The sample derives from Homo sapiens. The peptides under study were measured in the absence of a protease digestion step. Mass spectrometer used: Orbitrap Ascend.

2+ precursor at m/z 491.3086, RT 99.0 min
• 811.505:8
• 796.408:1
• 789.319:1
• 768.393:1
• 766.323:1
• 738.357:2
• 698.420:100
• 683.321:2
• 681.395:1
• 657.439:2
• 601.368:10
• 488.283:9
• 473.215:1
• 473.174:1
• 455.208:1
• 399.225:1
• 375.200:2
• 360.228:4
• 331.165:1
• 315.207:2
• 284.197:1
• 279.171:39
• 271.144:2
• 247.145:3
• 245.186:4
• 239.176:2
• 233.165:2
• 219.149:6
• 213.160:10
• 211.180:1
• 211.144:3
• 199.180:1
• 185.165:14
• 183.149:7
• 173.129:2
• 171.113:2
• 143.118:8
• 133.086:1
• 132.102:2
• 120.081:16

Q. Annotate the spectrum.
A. 375.200 y3 | 488.283 y4 | 601.368 y5 | 698.420 y6 | 811.505 y7 | 171.113 b2 | 284.197 b3 | 681.395 y6-NH3 | 143.118 a2 | 183.149 internal LP-CO | 211.144 internal LP

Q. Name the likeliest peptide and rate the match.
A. GLLPLLREA
Conf.: 99%

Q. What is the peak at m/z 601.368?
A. Assignment for m/z 601.368: y5, i.e. the last 5 residues (LLREA), charge 1+.

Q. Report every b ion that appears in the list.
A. b2 and b3.